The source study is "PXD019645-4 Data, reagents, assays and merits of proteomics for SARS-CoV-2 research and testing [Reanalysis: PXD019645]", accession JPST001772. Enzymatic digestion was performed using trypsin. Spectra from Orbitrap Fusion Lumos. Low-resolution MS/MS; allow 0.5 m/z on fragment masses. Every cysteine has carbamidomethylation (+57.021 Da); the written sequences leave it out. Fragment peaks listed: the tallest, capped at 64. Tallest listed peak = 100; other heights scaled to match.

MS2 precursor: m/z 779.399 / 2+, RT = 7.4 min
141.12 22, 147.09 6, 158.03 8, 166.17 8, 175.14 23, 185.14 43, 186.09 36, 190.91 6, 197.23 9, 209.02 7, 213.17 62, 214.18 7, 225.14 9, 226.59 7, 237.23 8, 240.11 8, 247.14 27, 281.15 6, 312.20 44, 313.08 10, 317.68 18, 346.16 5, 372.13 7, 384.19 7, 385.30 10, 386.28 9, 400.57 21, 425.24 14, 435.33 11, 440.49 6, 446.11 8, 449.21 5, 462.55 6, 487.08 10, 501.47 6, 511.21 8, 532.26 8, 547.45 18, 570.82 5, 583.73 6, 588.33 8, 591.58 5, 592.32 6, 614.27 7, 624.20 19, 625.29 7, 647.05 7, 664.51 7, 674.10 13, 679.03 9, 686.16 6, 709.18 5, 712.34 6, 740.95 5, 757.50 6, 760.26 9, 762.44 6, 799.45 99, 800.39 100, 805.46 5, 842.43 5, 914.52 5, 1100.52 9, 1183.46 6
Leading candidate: VLVM[+15.9949]ANDPNYLHR (confidence 95%)
Monoisotopic mass: 1556.7769 Da; Share of listed intensity explained: 36%; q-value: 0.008; Neutral mass: 1556.783 Da; Order not shown by the fragments: V1-L2, V3-N6, P8-N9, L11-H12
What each peak is: 158.03 [y1-NH3], 175.14 [y1], 185.14 [a2], 213.17 [b2], 312.20 [y2 or b3], 400.57 [y6++], 425.24 [y3], 588.33 [y4], 799.45 [y6], 914.52 [y7]